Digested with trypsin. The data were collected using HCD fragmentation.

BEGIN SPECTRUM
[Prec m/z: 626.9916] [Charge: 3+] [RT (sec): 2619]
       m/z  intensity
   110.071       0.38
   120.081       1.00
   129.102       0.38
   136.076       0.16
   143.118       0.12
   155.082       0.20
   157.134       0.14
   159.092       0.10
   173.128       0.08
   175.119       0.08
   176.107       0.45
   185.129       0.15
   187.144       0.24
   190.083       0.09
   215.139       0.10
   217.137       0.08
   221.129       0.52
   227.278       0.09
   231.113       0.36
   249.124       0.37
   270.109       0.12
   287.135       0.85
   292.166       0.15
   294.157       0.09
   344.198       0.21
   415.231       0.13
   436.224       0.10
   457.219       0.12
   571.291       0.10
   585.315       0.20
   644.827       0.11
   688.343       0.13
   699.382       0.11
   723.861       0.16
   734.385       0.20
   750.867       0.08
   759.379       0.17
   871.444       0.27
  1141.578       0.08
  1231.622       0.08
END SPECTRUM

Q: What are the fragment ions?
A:
110.071	immonium H
120.081	immonium F
136.076	immonium Y
155.082	PG internal
157.134	IA-CO internal
185.129	IA internal
187.144	TI-CO internal
190.083	y2
215.139	TI internal
221.129	a2
231.113	b2-H2O
249.124	b2
270.109	y3-NH3
287.135	y3
292.166	YK internal
294.157	VHG internal
344.198	b3-H2O
415.231	y4
436.224	y8(2+)
457.219	HGVY internal
571.291	y11(2+)
644.827	y12(2+)
688.343	y13(2+)
723.861	y14(2+)
734.385	y7
750.867	y15-NH3(2+)
759.379	y15(2+)
871.444	y8
1141.578	y11

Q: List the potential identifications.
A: {"FTIAASFGNVHGVYKPGN": "99%"}